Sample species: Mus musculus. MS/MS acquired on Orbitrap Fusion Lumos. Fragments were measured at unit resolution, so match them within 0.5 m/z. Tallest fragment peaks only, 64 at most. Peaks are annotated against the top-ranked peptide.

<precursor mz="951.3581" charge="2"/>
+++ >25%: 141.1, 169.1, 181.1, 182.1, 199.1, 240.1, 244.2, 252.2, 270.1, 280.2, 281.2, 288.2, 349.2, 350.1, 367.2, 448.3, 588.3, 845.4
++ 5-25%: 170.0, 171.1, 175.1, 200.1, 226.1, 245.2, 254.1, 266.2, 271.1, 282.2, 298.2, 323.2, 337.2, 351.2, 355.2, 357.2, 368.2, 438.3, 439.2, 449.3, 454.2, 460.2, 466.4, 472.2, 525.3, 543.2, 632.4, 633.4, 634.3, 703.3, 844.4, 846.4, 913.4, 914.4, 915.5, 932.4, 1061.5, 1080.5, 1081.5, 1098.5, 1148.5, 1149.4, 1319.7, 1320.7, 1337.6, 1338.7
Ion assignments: [(175.1, "y1"), (288.2, "y2"), (460.2, "y4"), (588.3, "y6"), (703.3, "y7"), (932.4, "y9"), (1061.5, "y10"), (1148.5, "y11"), (270.1, "y2-H2O"), (914.4, "y9-H2O"), (169.1, "b2-H2O"), (543.2, "b6-H3PO4"), (915.5, "y9-H2O iso1"), (1149.4, "y11 iso1")]
Peptide matches:
#1 ADS[+79.9663]DGDLSENDDGAGDLR 0.85
#2 ADSDGDLS[+79.9663]ENDDGAGDLR 0.15
Positional isomers that this scan does not fully resolve.
Mods: phosphorylation on S3
Formula: C69H109N22O39P
Calculated monoisotopic mass: 1900.6960 Da
Mass error: +3.0 ppm
From protein: A-kinase anchor protein 8 (Akap8, Q9DBR0)
Position in protein: 318-335
Protein's organism: Mus musculus
Measured neutral mass: 1900.702 Da
Residues whose order the peaks leave open: A1-L7, N10-D11, G13-A14, G15-D16